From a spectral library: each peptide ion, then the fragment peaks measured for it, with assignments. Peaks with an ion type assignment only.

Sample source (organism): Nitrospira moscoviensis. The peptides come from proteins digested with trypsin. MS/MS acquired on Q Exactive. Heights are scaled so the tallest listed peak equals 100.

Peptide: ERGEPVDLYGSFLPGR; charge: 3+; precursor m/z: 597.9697
136.075 <100> (immonium Y)
175.118 <27> (y1)
312.163 <16> (y3-NH3)
329.193 <37> (y3)
442.275 <21> (y4)
589.348 <16> (y5)
676.375 <22> (y6)
733.399 <47> (y7)
783.361 <94> (b7)
896.451 <33> (b8)
Match confidence: 99%

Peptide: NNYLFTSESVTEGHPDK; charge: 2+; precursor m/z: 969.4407
136.075 <35> (immonium Y)
147.112 <11> (y1)
212.066 <19> (b2-NH3)
229.092 <94> (b2)
249.159 <6> (YL-CO internal)
277.154 <7> (YL internal)
359.190 <23> (y3)
364.163 <6> (a3)
375.131 <14> (b3-NH3)
391.195 <8> (NYL internal)
392.154 <100> (b3)
425.176 <6> (TEGH internal)
496.249 <6> (y4)
505.239 <8> (b4)
553.274 <15> (y5)
783.367 <8> (y7)
1039.441 <5> (b9-NH3)
1098.488 <10> (y10)
1185.533 <18> (y11)
1286.582 <32> (y12)
1415.628 <10> (y13-H2O)
1433.645 <31> (y13)
1546.722 <13> (y14)
Match confidence: 99%